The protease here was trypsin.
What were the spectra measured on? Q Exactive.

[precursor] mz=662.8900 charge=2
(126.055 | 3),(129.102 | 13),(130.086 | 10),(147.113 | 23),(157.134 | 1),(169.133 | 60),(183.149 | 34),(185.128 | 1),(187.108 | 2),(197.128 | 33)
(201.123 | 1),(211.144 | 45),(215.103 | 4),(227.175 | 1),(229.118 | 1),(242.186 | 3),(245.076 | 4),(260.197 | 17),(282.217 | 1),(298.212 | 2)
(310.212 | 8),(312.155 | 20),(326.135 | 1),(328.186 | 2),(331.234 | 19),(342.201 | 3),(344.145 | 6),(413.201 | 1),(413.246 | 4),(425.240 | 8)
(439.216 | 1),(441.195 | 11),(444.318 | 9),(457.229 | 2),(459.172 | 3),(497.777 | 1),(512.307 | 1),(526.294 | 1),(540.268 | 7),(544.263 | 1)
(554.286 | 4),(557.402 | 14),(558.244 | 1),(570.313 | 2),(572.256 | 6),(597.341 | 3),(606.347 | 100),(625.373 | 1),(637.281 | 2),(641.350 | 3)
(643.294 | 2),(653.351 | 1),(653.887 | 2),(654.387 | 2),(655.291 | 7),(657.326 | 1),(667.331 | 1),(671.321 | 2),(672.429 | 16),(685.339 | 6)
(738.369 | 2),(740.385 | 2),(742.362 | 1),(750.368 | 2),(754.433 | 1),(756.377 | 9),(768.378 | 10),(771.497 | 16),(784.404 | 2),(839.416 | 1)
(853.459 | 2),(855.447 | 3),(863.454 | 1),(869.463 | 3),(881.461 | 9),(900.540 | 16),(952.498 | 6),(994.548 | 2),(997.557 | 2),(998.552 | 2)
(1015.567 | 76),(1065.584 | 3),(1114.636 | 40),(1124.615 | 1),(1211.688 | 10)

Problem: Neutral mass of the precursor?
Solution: Computed: 1323.765 Da. Method: (m/z − 1.00728) × 2.

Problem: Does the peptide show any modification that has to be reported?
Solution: No modification to report.

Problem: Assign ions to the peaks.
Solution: 129.102 is y1-H2O, 130.086 is y1-NH3, 147.113 is y1, 157.134 is int. LA-CO, 169.133 is int. PV-CO, 183.149 is a2, 185.128 is int. LA, 187.108 is int. VD-CO, 197.128 is int. PV, 201.123 is int. EV-CO, 211.144 is b2, 215.103 is int. VD, 227.175 is int. LL, 229.118 is int. EV, 242.186 is y2-H2O, 245.076 is int. DE, 260.197 is y2, 282.217 is a3, 298.212 is int. LLA, 310.212 is b3, 312.155 is int. PVD, 326.135 is int. VDE-H2O, 328.186 is int. VDL, 331.234 is y3, 342.201 is int. DLL, 344.145 is int. VDE, 425.240 is b4, 441.195 is int. PVDE, 444.318 is y4, 457.229 is int. EVDL, 459.172 is int. DEVD, 540.268 is int. PVDEV, 554.286 is b5, 557.402 is y5, 597.341 is y11-H2O++, 606.347 is y11++, 653.351 is b6, 653.887 is precursor-H2O++, 654.387 is precursor-H2O++ iso1, 655.291 is int. PVDEVD, 672.429 is y6, 740.385 is a7, 750.368 is b7-H2O, 768.378 is b7, 771.497 is y7, 863.454 is b8-H2O, 881.461 is b8, 900.540 is y8, 994.548 is b9, 997.557 is y9-H2O, 998.552 is y9-H2O iso1, 1015.567 is y9, 1065.584 is b10, 1114.636 is y10, 1211.688 is y11

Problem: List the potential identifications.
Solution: LPVDEVDLLALK - 0.99